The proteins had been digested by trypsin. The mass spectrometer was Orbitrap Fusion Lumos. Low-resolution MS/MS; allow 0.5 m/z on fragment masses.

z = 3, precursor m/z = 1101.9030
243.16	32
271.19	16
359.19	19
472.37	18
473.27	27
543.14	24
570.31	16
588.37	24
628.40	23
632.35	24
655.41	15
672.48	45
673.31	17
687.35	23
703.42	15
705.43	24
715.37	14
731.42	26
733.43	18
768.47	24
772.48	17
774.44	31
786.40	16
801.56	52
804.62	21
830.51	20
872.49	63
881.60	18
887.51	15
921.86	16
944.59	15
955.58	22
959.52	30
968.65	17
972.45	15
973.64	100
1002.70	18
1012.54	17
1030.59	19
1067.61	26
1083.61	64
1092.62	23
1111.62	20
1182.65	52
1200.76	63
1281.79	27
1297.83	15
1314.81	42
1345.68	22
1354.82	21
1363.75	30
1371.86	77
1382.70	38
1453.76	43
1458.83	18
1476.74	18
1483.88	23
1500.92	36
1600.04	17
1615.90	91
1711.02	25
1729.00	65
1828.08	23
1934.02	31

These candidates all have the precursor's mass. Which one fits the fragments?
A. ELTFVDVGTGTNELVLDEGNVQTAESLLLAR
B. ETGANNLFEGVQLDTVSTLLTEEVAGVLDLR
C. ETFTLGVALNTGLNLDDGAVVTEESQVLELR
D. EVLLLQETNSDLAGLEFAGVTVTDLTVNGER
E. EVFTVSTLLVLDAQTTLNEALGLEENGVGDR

The answer is A.

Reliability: 99%
Fragment matches: 243.16 (b2), 359.19 (y3), 472.37 (y4), 473.27 (b4-H2O), 655.41 (y6-NH3), 672.48 (y6), 673.31 (y6 M+1), 687.35 (b6-H2O), 705.43 (b6), 786.40 (b7-H2O), 801.56 (y7), 804.62 (b7), 872.49 (y8), 944.59 (b9-H2O), 955.58 (y9-H2O), 973.64 (y9), 1083.61 (y20-H2O++ or y10-H2O), 1092.62 (y20++ or a11), 1200.76 (y11), 1297.83 (y12-NH3), 1314.81 (y12), 1345.68 (b13-H2O), 1354.82 (y13-NH3), 1363.75 (b13), 1371.86 (y13), 1458.83 (b14-H2O), 1476.74 (b14), 1483.88 (y14-NH3), 1500.92 (y14), 1615.90 (y15), 1729.00 (y16), 1828.08 (y17)